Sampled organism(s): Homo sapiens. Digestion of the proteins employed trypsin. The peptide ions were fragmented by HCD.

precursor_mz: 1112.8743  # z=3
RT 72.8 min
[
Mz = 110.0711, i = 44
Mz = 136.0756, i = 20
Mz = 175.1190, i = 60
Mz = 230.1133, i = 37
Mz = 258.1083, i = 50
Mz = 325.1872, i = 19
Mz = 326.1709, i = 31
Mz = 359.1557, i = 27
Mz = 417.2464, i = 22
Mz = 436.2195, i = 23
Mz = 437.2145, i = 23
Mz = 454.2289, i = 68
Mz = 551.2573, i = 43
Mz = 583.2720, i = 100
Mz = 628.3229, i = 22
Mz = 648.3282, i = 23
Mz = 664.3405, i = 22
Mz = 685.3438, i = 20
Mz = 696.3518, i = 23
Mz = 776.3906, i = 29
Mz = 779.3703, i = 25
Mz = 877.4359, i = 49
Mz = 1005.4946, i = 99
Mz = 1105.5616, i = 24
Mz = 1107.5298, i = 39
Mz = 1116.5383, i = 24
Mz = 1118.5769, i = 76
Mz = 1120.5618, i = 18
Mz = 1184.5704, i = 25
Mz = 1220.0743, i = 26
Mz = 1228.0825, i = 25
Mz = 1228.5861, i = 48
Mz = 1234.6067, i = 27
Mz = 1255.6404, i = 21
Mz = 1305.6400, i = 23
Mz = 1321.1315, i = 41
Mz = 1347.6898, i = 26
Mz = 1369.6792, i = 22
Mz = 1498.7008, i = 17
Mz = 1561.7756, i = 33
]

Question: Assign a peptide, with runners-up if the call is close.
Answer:
- (-17.03)-QLTQELSVSHAQQEYLENHIQTQSSALDR: 99%

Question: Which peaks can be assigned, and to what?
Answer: 110.0711 -> imm H, 136.0756 -> imm Y, 175.1190 -> y1, 230.1133 -> internal TQ, 258.1083 -> internal QE, 326.1709 -> b3, 359.1557 -> internal TQE, 436.2195 -> b4-H2O, 454.2289 -> b4, 583.2720 -> b5, 628.3229 -> y11²⁺, 648.3282 -> y6, 685.3438 -> y12²⁺, 696.3518 -> b6, 776.3906 -> y7, 877.4359 -> y8, 1005.4946 -> y9, 1107.5298 -> y19-NH3²⁺, 1118.5769 -> y10, 1184.5704 -> y20²⁺, 1228.0825 -> y21²⁺, 1228.5861 -> y21²⁺ iso1, 1255.6404 -> y11, 1305.6400 -> b12, 1321.1315 -> y23²⁺, 1369.6792 -> y12

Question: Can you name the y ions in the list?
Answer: y1, y6, y7, y8, y9, y10, y11, y12, y20, y21 and y23.

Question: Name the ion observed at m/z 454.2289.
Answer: m/z: 454.2289 | Ion: b4 | Description: the first 4 residues (QLTQ), charge 1+